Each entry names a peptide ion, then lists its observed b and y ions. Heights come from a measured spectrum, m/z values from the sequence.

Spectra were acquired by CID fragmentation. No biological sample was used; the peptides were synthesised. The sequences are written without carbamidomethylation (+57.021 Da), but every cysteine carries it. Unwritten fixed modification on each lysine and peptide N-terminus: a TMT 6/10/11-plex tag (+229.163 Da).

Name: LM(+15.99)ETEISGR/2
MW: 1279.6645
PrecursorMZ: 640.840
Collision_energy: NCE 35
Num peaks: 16
232.1404 20 y2
319.1725 60 y3
343.2543 300 b1
432.2565 999 y4
469.7160 20 y8(2+)
490.2897 60 b2
561.2991 60 y5
619.3323 649 b3
662.3468 400 y6
720.3799 40 b4
791.3893 60 y7
849.4225 729 b5
938.4247 180 y8
962.5066 320 b6
1049.5386 120 b7
1106.5601 120 b8

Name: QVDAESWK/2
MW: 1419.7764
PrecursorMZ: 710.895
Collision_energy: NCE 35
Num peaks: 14
358.2288 260 b1
376.2757 290 y1
457.2972 110 b2
562.3550 140 y2
572.3242 959 b3
643.3613 100 b4
649.3871 330 y3
772.4039 270 b5
778.4297 130 y4
849.4668 999 y5
859.4359 110 b6
964.4937 300 y6
1045.5151 110 b7
1063.5621 370 y7

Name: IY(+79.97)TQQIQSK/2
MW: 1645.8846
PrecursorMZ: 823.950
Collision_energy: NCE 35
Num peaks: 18
343.2543 100 b1
376.2757 370 y1
463.3078 300 y2
531.3113 50 y7(2+)
586.2839 170 b2
591.3663 380 y3
652.8261 40 y8(2+)
687.3316 110 b3
704.4504 290 y4
815.3902 999 b4
832.5090 140 y5
943.4488 360 b5
960.5676 120 y6
1056.5328 420 b6
1061.6152 210 y7
1184.5914 280 b7
1271.6234 70 b8
1304.6449 160 y8

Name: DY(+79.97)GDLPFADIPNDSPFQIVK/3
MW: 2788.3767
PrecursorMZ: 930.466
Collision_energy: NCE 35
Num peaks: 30
376.2757 170 y1
432.2812 30 y5(2+)
475.3441 130 y2
480.8076 30 y6(2+)
524.3236 20 y7(2+)
588.4282 60 y3
638.8586 10 y9(2+)
687.3849 999 y10(2+)
716.4868 40 y4
743.9270 60 y11(2+)
760.2752 40 b4
801.4404 60 y12(2+)
836.9590 60 y13(2+)
863.5552 30 y5
873.3593 330 b5
910.4932 170 y14(2+)
959.0196 40 y15(2+)
960.6080 130 y6
970.4120 10 b6
1015.5616 10 y16(2+)
1047.6400 60 y7
1073.0751 10 y17(2+)
1117.4805 40 b7
1162.6670 20 y8
1188.5176 50 b8
1276.7098 20 y9
1303.5446 90 b9
1373.7626 200 y10
1416.6285 410 b10
1829.7832 10 b14

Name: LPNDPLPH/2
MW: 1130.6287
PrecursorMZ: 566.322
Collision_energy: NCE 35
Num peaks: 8
253.1295 410 y2
343.2543 40 b1
463.2664 509 y4
554.3500 10 b3
669.3769 999 b4
766.4297 10 b5
789.3890 40 y7
879.5137 619 b6

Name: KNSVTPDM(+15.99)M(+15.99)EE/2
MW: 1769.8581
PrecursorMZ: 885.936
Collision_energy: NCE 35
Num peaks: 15
424.1384 42 y3
494.8132 64 b5(2+)
571.1738 106 y4
587.4281 106 b1
600.8531 999 b7(2+)
674.3708 170 b8(2+)
701.4710 106 b2
747.8885 170 b9(2+)
783.2535 425 y6
788.5031 191 b3
812.4098 446 b10(2+)
887.5715 42 b4
988.6191 808 b5
1200.6989 298 b7
1347.7343 21 b8

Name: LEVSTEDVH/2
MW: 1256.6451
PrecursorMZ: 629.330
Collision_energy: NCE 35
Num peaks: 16
255.1452 150 y2
343.2543 30 b1
344.1508 10 y6(2+)
370.1721 40 y3
472.2969 120 b2
499.2147 30 y4
571.3653 110 b3
600.2624 30 y5
658.3973 50 b4
687.2944 30 y6
759.4450 90 b5
786.3629 50 y7
888.4876 110 b6
915.4054 20 y8
1003.5145 739 b7
1102.5829 999 b8

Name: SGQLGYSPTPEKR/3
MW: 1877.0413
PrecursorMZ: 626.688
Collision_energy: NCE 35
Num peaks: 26
266.6920 599 y2(2+)
317.2022 100 b1
331.2133 14 y3(2+)
374.2237 86 b2
379.7397 285 y4(2+)
478.7899 642 y6(2+)
502.2823 428 b3
522.3060 400 y7(2+)
532.3768 143 y2
603.8376 157 y8(2+)
615.3663 385 b4
632.3484 57 y9(2+)
661.4194 29 y3
672.3878 757 b5
688.8904 257 y10(2+)
758.4722 243 y4
835.4511 485 b6
852.4720 999 b12(2+)
922.4832 599 b7
956.5726 371 y6
1043.6046 128 y7
1120.5836 128 b9
1206.6680 29 y8
1263.6895 43 y9
1346.6790 185 b11
1376.7736 29 y10

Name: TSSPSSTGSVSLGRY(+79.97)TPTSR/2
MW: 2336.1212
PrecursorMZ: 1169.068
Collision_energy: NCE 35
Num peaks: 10
460.2514 10 y4
505.2820 10 b3
877.4465 10 b7
916.9305 10 y17(2+)
960.4299 10 y7
1003.9626 10 y19(2+)
1082.0121 20 b19(2+)
1120.5684 999 b10
1130.5354 20 y9
1217.5674 10 y10

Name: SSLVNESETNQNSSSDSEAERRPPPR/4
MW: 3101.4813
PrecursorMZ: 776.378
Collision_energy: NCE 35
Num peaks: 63
260.1647 20 y6(3+)
272.1717 80 y2
303.1789 10 y7(3+)
311.6928 30 y5(2+)
317.2022 50 b1
326.8579 50 y8(3+)
369.2245 40 y3
369.8721 20 y9(3+)
389.7434 150 y6(2+)
398.8828 609 y10(3+)
404.2343 90 b2
454.2647 20 y7(2+)
466.2773 270 y4
489.7832 90 y8(2+)
495.2465 30 y13(3+)
517.3184 500 b3
524.2571 80 y14(3+)
554.3045 50 y9(2+)
562.2714 60 y15(3+)
597.8206 709 y10(2+)
604.9576 120 y16(3+)
616.3867 999 b4
622.3784 90 y5
642.9719 280 y17(3+)
655.3340 50 y11(2+)
676.6545 619 y18(3+)
698.8500 190 y12(2+)
719.6687 170 y19(3+)
730.4297 609 b5
742.3660 270 y13(2+)
748.6794 430 y20(3+)
785.8820 210 y14(2+)
791.6935 70 y21(3+)
829.7079 190 y22(3+)
842.9035 619 y15(2+)
859.4723 480 b6
862.7307 50 y23(3+)
879.7444 230 b22(3+)
900.4254 50 y24(3+)
906.9328 380 y16(2+)
907.5220 140 y7
912.0953 10 b23(3+)
929.4360 90 y25(3+)
944.4462 40 b24(3+)
946.5043 260 b7
963.9543 549 y17(2+)
976.7971 60 b25(3+)
978.5591 40 y8
1014.4781 609 y18(2+)
1075.5469 280 b8
1078.9994 310 y19(2+)
1122.5154 280 y20(2+)
1176.5946 90 b9
1187.0367 40 y21(2+)
1194.6338 30 y10
1241.0624 10 b21(2+)
1290.6375 40 b10
1293.5924 20 y23(2+)
1309.6608 10 y11
1396.6927 10 y12
1418.6960 30 b11
1532.7390 20 b12
1706.8031 10 b14

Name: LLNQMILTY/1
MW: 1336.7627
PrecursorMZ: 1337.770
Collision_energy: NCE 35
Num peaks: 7
456.3383 40 b2
570.3813 80 b3
698.4398 270 b4
829.4803 639 b5
942.5644 959 b6
1055.6484 999 b7
1156.6962 869 b8

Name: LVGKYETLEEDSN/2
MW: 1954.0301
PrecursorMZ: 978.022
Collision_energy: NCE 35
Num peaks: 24
343.2543 40 b1
442.3227 20 b2
499.3441 10 b3
574.8576 90 b6(2+)
593.2050 10 y5
625.3815 60 b7(2+)
681.9235 140 b8(2+)
728.8539 20 y10(2+)
746.4448 280 b9(2+)
757.3646 50 y11(2+)
806.8988 140 y12(2+)
807.3367 100 y7
810.9661 230 b10(2+)
856.6021 50 b4
868.4796 999 b11(2+)
911.9955 629 b12(2+)
936.3793 80 y8
1019.6653 20 b5
1099.4426 10 y9
1148.7080 50 b6
1249.7556 30 b7
1362.8397 30 b8
1513.7219 30 y11
1612.7904 20 y12

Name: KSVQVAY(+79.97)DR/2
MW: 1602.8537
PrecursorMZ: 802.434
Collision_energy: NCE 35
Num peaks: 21
290.1459 30 y2
416.1735 10 y6(2+)
451.2972 200 b4(2+)
500.8314 200 b5(2+)
533.1755 150 y3
536.3500 250 b6(2+)
587.4281 729 b1
604.2126 360 y4
657.8648 160 b7(2+)
674.4601 400 b2
703.2811 350 y5
715.3782 809 b8(2+)
773.5286 440 b3
831.3397 30 y6
901.5871 529 b4
930.4081 210 y7
1000.6555 470 b5
1017.4401 649 y8
1071.6926 230 b6
1314.7223 80 b7
1429.7493 999 b8